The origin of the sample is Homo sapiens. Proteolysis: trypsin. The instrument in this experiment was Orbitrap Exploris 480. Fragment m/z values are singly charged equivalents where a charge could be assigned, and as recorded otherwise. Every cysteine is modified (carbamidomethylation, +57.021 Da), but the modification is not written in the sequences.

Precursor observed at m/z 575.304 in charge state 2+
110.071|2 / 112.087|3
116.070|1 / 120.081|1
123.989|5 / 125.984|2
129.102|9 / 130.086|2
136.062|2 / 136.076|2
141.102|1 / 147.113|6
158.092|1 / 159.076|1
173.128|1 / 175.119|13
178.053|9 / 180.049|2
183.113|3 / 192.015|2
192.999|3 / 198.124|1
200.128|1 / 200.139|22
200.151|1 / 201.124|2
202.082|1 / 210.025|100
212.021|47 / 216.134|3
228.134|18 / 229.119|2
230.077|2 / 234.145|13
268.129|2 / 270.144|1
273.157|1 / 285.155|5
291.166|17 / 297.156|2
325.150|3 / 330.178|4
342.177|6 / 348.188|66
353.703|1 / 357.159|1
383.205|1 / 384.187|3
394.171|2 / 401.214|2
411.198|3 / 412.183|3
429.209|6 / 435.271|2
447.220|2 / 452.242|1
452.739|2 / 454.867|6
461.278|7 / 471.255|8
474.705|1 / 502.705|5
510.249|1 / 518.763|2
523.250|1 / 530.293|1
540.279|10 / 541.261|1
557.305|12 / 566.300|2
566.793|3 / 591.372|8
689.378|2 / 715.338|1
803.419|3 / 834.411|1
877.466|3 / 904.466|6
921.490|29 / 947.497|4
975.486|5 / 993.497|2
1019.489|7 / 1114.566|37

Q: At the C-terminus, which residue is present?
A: Arginine, symbol R.

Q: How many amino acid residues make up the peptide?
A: It contains 9 residues.

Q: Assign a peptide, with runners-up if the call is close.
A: LDTNDRFLR [99%]

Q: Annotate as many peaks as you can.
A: y1+ = 175.119; y3+ = 435.271; y4+ = 591.372; y5++ = 353.703; y7+ = 921.490; y8++ = 518.763; b2+ = 229.119; b6+ = 715.338; b8+ = 975.486; y1-NH3+ = 158.092; y5-NH3+ = 689.378; y6-NH3+ = 803.419; y7-NH3+ = 904.466; y7-H2O++ = 452.242; y7-NH3++ = 452.739; y8-NH3+ = 1019.489; y8-NH3++ = 510.249; a2+ = 201.124; a8+ = 947.497; precursor-H2O++ = 566.300; precursor-NH3++ = 566.793; immonium R-NH3 = 112.087; immonium F = 120.081

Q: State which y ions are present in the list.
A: y1, y3, y4, y5, y7 and y8.

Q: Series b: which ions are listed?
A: b2, b6 and b8.

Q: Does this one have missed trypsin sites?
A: Yes, 1: after R6.